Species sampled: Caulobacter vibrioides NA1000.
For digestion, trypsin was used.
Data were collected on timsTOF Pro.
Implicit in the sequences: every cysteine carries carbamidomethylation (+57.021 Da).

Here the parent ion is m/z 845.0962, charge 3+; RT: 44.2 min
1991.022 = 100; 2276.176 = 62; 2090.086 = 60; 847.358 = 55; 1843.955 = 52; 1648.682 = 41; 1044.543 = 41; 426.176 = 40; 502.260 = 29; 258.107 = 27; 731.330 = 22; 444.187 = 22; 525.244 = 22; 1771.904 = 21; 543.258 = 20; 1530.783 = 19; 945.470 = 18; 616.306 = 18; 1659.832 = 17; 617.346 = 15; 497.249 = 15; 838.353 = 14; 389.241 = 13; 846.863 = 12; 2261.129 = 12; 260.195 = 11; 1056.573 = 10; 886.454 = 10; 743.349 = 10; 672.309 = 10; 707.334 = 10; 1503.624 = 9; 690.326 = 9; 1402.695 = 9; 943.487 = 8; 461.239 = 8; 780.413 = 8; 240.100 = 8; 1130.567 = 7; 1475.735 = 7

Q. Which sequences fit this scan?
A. EQWVFALEKPFNVTLDNPGSNK
Confidence: near certain, 99%

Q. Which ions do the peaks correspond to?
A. [(1991.022, "y18"), (2276.176, "y20"), (2090.086, "y19"), (1843.955, "y17"), (1044.543, "y10"), (426.176, "b3-H2O"), (502.260, "y5"), (258.107, "b2"), (731.330, "y7"), (444.187, "b3"), (525.244, "b4-H2O"), (543.258, "b4"), (1530.783, "y14"), (945.470, "y9"), (616.306, "y6"), (1659.832, "y15"), (743.349, "b6-H2O"), (672.309, "b5-H2O"), (690.326, "b5"), (1402.695, "y13"), (461.239, "int. FALE"), (240.100, "b2-H2O")]